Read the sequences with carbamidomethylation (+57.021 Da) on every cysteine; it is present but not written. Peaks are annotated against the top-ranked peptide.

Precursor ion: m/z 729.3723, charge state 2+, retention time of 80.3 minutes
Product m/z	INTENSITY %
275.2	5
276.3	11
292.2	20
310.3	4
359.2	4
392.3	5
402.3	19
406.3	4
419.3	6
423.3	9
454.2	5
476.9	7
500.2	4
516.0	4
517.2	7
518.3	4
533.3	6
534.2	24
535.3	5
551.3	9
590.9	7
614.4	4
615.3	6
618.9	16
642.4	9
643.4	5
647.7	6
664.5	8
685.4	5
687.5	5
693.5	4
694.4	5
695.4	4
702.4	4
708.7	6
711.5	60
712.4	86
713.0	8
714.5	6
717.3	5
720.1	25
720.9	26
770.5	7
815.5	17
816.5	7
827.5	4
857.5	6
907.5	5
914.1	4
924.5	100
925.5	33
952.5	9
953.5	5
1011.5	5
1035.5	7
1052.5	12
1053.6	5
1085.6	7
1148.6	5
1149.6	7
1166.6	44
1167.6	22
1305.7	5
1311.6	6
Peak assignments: 310.3 (y_2 +YK), 423.3 (y_3 +L), 551.3 (y_4 +Q), 664.5 (y_5 +L), 827.5 (y_6 +Y), 924.5 (y_7 +P), 1052.5 (y_8 +Q), 1166.6 (y_9 +N), 292.2 (b_2 +YQ), 534.2 (b_4 +NQ), 1035.5 (b_8), 1148.6 (b_9 +L), 1311.6 (b_10 +Y), 533.3 (y_4-H2O), 1149.6 (y_9-NH3), 275.2 (b_2-NH3), 517.2 (b_4-NH3), 535.3 (b_4 M+1), 925.5 (y_7 M+1), 1053.6 (y_8 M+1), 1167.6 (y_9 M+1)
Potential peptides:
1) YQNQPYLQLYK (prob. 99%)
PTMs: none | Theoretical neutral mass: 1456.7351 Da | Mass error: -3.4 ppm | Explained intensity: 43% | Bonds covered: 9 of 10 | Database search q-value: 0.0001 | Neutral mass: 1456.730 Da | Order taken from the database: Y1-Q2

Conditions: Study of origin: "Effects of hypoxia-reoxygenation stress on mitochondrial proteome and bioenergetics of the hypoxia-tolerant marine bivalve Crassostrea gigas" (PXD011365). Sample from Magallana gigas. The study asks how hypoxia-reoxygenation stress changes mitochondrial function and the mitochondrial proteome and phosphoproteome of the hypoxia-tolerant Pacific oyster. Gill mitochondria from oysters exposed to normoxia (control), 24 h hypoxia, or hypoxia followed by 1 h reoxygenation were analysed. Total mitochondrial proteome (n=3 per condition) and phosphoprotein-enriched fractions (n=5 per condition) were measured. Recorded for this sample: material: gill mitochondria; extract: phosphoprotein-enriched mitochondrial proteins. The proteins were cleaved with trypsin. Frag. method: CID. The fragment scans are low resolution (about ±0.5 m/z).